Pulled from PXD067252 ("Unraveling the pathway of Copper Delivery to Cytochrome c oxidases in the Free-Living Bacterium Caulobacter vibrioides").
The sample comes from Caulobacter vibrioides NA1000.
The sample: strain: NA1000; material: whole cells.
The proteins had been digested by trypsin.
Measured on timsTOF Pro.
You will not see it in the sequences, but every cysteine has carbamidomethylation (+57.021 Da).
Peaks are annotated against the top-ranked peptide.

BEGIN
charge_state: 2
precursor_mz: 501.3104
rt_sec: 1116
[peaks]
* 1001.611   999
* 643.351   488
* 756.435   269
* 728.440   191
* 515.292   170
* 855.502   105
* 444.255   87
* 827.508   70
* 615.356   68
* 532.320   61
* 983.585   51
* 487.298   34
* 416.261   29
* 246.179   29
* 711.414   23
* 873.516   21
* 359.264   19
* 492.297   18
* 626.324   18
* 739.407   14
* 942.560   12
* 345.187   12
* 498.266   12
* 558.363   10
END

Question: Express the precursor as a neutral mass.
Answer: (m/z − 1.00728) × 2 = 1000.606 Da.

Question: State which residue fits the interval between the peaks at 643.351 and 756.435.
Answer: Peak-to-peak difference 113.084; matches leucine or isoleucine (L/I), residue mass 113.084.

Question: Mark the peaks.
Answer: y2 +VK (246.179); y3 +I (359.264); y5 +AQ (558.363); b3 +RST (345.187); b4 +V (444.255); b5 +A (515.292); b6 +Q (643.351); b7 +I (756.435); b8 +V (855.502); b5-NH3 (498.266); b6-NH3 (626.324); b7-NH3 (739.407); a4 (416.261); a5 (487.298); a6 (615.356); a7 (728.440); a8 (827.508); parent-H2O++ (492.297); parent (1001.611)

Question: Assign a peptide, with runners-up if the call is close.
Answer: RSTVAQIVK (confident, 99%)

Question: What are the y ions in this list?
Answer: y2, y3 and y5.

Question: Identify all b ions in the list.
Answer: b3, b4, b5, b6, b7 and b8.

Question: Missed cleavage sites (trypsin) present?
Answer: 1 missed, following R1.